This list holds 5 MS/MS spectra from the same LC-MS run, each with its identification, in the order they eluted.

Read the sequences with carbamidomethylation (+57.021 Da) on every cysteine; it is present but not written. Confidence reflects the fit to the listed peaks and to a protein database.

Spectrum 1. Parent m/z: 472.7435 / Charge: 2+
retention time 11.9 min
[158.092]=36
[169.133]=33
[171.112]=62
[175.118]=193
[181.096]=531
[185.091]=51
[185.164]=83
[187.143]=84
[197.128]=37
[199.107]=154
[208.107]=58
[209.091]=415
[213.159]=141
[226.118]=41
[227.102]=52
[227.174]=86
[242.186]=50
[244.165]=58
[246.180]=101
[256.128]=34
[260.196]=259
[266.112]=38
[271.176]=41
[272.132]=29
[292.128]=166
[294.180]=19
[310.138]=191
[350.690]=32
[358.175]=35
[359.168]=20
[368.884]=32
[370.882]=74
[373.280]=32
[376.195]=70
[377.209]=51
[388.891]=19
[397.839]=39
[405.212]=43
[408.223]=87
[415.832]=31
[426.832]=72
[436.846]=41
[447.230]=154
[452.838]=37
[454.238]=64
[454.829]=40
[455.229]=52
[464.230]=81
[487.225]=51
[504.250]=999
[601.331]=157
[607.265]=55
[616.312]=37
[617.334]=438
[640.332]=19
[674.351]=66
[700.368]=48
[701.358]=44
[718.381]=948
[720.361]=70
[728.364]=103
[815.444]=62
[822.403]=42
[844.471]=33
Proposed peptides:
1) [Acetyl]-SPTLGASNR (99%)
Modified residues: acetylation on the N-terminus; Precursor error: +0.1 ppm; Share of listed intensity explained: 56%; Order not shown by the fragments: S7-N8
Matched peaks: 158.092 y1-NH3 | 171.112 int(LG) | 175.118 y1 | 199.107 a2 | 209.091 b2-H2O | 227.102 b2 | 272.132 y2-NH3 | 310.138 b3-H2O | 350.690 y7-H2O++ | 359.168 y3-NH3 | 376.195 y3 | 408.223 y8++ | 447.230 y4 | 464.230 p-NH3++ | 487.225 y5-NH3 | 504.250 y5 | 617.334 y6 | 700.368 y7-H2O | 701.358 y7-NH3 | 718.381 y7

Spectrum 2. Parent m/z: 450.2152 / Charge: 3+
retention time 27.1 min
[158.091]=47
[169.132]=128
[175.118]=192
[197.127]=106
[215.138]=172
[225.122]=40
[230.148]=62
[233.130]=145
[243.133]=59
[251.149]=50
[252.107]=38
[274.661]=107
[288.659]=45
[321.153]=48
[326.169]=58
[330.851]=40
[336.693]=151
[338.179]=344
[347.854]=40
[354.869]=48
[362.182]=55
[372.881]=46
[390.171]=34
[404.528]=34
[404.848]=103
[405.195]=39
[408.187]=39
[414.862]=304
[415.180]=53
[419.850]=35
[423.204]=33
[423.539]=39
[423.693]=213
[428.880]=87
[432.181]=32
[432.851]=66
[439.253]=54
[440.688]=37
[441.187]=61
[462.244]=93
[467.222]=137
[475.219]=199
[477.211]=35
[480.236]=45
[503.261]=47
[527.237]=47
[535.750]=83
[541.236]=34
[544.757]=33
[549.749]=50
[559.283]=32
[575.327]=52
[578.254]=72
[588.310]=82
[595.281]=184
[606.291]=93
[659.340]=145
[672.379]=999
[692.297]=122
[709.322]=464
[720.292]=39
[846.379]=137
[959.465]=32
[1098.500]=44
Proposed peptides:
1) M[Oxidation]IELHNQEYR (99%)
Modified residues: oxidation on M1; Precursor error: -0.3 ppm; Share of listed intensity explained: 41%; Order not shown by the fragments: M1-I2
Matched peaks: 158.091 y1-NH3 | 175.118 y1 | 197.127 b2-CH4SO | 233.130 a2 | 321.153 y2-NH3 | 326.169 b3-CH4SO | 338.179 y2 | 390.171 b3 | 415.180 y6-NH3++ | 423.693 y6++ | 428.880 p-CH4SO+++ | 439.253 b4-CH4SO | 467.222 y3 | 480.236 y7++ | 535.750 y8-H2O++ | 544.757 y8++ | 578.254 y4-NH3 | 595.281 y4 | 692.297 y5-NH3 | 709.322 y5 | 846.379 y6 | 959.465 y7

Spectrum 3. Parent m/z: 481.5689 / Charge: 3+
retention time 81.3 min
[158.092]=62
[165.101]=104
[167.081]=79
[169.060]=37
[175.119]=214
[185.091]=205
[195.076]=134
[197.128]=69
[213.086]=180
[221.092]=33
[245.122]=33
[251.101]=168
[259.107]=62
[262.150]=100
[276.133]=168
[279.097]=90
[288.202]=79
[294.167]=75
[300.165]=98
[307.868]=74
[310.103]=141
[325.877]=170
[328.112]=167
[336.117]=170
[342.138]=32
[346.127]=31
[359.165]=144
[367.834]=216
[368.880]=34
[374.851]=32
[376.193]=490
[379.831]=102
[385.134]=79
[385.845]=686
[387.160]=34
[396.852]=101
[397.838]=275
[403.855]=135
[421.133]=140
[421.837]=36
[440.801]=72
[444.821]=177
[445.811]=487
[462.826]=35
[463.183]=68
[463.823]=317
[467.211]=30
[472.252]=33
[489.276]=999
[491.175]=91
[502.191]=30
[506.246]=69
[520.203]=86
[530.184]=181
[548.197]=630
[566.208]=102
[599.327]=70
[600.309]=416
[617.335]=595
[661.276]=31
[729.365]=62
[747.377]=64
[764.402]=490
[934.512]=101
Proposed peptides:
1) [Acetyl]-STDYGIFQINSR (99%)
Modified residues: acetylation on the N-terminus; Precursor error: +0.8 ppm; Share of listed intensity explained: 55%; Order not shown by the fragments: S1-D3
Matched peaks: 158.092 y1-NH3 | 175.119 y1 | 213.086 b2-H2O | 221.092 int(YG) | 245.122 y2-NH3 | 251.101 int(DY-CO) | 262.150 y2 | 276.133 int(FQ) | 279.097 int(DY) | 300.165 y5-H2O++ | 328.112 b3-H2O | 336.117 int(DYG) | 346.127 b3 | 359.165 y3-NH3 | 376.193 y3 | 472.252 y4-NH3 | 489.276 y4 | 491.175 b4-H2O | 548.197 b5-H2O | 566.208 b5 | 599.327 y5-H2O | 600.309 y5-NH3 | 617.335 y5 | 661.276 b6-H2O | 747.377 y6-NH3 | 764.402 y6 | 934.512 y8

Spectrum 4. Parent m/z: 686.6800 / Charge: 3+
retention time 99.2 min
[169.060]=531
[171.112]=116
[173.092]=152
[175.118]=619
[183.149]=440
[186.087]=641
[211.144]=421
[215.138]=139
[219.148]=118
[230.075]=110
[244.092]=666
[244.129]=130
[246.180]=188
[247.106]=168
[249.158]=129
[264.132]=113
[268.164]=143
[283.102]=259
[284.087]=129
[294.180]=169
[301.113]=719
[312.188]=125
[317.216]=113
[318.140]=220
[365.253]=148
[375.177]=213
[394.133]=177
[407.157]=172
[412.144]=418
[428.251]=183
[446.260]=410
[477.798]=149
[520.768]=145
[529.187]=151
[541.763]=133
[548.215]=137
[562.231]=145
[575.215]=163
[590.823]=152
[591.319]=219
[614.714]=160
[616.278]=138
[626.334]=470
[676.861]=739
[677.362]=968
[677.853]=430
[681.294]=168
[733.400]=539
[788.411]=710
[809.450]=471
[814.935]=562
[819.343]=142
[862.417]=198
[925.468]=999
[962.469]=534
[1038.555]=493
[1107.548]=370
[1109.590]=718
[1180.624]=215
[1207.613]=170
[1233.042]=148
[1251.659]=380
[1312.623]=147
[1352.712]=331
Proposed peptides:
1) ANDQYLTAAALHNLDEAVK as its M+1 isotope (85%)
Modified residues: none; Share of listed intensity explained: 64%; Order not shown by the fragments: A1-N2, N13-D15, V18-K19
Matched peaks: 169.060 b2-NH3 | 171.112 int(AV) | 173.092 int(TA) | 186.087 b2 | 215.138 int(LT) | 230.075 int(ND) | 244.092 int(DQ) | 244.129 int(TAA) | 246.180 y2 | 283.102 b3-H2O | 284.087 b3-NH3 | 301.113 b3 | 317.216 y3 | 407.157 int(DQY) | 412.144 b4-NH3 | 428.251 y4-H2O | 446.260 y4 | 575.215 b5-NH3 | 590.823 y11++ | 591.319 y11++ iso1 | 626.334 y12++ | 676.861 y13++ | 677.362 y13++ iso1 | 733.400 y14++ | 788.411 y7 | 814.935 y15++ | 925.468 y8 | 1038.555 y9 | 1109.590 y10 | 1180.624 y11 | 1251.659 y12 | 1352.712 y13

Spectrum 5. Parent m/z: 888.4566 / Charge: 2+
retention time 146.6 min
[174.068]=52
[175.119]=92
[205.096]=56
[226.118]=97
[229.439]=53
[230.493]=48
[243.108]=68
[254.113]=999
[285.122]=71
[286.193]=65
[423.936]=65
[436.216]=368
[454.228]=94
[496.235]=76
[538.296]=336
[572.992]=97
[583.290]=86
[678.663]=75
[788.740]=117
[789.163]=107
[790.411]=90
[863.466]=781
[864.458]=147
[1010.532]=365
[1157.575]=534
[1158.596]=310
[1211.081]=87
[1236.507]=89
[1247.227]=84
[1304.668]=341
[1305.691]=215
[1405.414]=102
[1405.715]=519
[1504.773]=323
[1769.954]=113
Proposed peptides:
1) [Acetyl]-TQVTFFFPLDLSYR (99%)
Modified residues: acetylation on the N-terminus; Precursor error: +3.2 ppm; Share of listed intensity explained: 54%; Order not shown by the fragments: T1-Q2, P8-D10, L11-Y13
Matched peaks: 175.119 y1 | 254.113 b2-H2O | 454.228 b4-H2O | 538.296 y4 | 863.466 y7 | 1010.532 y8 | 1304.668 y10 | 1405.715 y11 | 1504.773 y12

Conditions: Source organism: Homo sapiens. Experimental condition: material: monocyte culture supernatant (secretome); method: SDS-PAGE in-gel digest, nanoLC-MS/MS Q Exactive HCD, label-free. Cleavage enzyme: trypsin. Fragmentation was done with HCD.